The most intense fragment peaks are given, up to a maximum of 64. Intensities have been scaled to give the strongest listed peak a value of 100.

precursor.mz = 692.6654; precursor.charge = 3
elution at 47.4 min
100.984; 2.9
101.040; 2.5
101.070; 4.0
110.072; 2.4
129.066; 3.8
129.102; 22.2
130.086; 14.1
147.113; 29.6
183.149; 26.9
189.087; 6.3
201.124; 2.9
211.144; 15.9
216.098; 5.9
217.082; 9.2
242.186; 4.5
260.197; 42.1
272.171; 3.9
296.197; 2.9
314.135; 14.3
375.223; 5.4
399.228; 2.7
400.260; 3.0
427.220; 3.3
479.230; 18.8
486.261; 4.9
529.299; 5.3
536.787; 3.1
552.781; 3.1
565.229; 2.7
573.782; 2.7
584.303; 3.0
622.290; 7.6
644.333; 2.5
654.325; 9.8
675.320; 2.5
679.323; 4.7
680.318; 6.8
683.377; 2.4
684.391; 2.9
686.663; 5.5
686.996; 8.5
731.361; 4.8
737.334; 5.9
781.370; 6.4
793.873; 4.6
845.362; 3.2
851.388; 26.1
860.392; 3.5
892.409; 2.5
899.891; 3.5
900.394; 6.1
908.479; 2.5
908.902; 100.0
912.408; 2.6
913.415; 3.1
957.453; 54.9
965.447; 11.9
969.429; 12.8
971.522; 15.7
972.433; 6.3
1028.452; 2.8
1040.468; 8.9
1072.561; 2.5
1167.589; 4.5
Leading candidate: DTQDRLQDRDTEIDDLK
Confidence: 99%
Molecular formula: C83H138N26O36; Theoretical neutral mass: 2074.9767 Da; Error: -1.1 ppm; Share of listed intensity explained: 54%; Backbone bonds with an ion: 9 of 16; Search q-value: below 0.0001; Protein: Syntaphilin (Snph, Q80U23); Position in protein: 95-111; Taxon: Mus musculus; Order not shown by the fragments: Q3-D8, R9-D10, T11-E12
What each peak is:
mz,ion
908.902,b15++
260.197,y2+
147.113,y1+
851.388,b14++
129.102,y1-H2O+
130.086,y1-NH3+
965.447,b16++
654.325,y16+++
217.082,b2+
686.996,parent-NH3+++
622.290,b10++
189.087,a2+
972.433,b8+
900.394,b15-NH3++
737.334,b12++
686.663,parent-H2O+++
375.223,y3+
793.873,b13++
242.186,y2-H2O+
101.070,imm. Q
899.891,b15-H2O++
552.781,y9++
Likely also present: GASQAGMTGYGMPR, charge 2, m/z 692.31; its peaks: b2+ 129.066, b3+ 216.098, y2+ 272.171, y6+ 680.318, y7+ 781.370, y8+ 912.408, y9+ 969.429, y10+ 1040.468

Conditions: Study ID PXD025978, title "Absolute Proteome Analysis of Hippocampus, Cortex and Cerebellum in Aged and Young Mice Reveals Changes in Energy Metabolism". The sample was taken from Mus musculus. Sample details: strain: C57BL/10J; extract: SDS lysate, MED FASP LysC and trypsin digest. The protease used was trypsin. Fragmentation was carried out by HCD, with Q Exactive HF as the instrument.